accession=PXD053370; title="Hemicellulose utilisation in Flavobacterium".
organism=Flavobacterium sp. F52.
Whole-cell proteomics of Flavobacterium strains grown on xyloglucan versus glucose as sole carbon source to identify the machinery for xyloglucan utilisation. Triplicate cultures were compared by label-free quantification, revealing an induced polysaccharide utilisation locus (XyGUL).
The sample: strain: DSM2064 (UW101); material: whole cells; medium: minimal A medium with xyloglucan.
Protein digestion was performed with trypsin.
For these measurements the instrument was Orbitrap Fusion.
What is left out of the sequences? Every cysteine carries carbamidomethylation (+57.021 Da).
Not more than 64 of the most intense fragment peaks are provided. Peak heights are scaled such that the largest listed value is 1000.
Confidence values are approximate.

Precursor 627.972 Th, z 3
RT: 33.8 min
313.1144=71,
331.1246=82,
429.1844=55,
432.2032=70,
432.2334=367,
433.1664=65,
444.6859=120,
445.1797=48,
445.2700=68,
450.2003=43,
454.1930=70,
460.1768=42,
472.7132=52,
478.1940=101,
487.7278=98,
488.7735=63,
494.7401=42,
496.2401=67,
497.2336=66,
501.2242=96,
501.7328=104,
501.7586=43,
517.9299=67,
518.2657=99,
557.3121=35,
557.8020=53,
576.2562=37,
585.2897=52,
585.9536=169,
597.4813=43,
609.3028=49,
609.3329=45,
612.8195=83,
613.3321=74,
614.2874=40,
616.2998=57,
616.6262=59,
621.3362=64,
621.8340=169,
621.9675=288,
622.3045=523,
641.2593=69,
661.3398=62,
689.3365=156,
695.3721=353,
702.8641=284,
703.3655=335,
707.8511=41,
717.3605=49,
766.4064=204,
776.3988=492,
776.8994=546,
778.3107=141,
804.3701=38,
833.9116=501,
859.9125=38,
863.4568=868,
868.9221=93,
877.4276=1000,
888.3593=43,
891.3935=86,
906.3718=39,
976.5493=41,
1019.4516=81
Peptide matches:
#1 GASDFYQHIPASYLNAK (confidence 99%)
Elemental formula: C86H124N22O26; Monoisotopic mass: 1880.9057 Da; Matched intensity: 76%; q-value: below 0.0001; Neutral mass: 1880.894 Da; Residues the ladder does not order: G1-A2, S12-Y13, L14-K17
Assigned peaks: 313.11 [b4-H2O+], 331.12 [b4+], 429.18 [int. YQH], 432.23 [y8++], 444.69 [b8-H2O++], 445.18 [b8-NH3++], 445.27 [y4+], 450.20 [a5+], 460.18 [b5-H2O+], 478.19 [b5+], 488.77 [y9++], 501.22 [b9-H2O++], 557.31 [y10++], 576.26 [int. FYQH], 585.29 [y15+++], 612.82 [y11-NH3++], 621.34 [y11++], 621.97 [parent-H2O+++], 622.30 [parent-NH3+++], 641.26 [b6+], 695.37 [y6+], 702.86 [y12++], 703.37 [y12++ isotope], 766.41 [y7+], 776.40 [y13++], 776.90 [y13++ isotope], 833.91 [y14++], 863.46 [y8+], 868.92 [y15-NH3++], 877.43 [y15++], 888.36 [b8-H2O+], 906.37 [b8+], 976.55 [y9+], 1019.45 [b9+]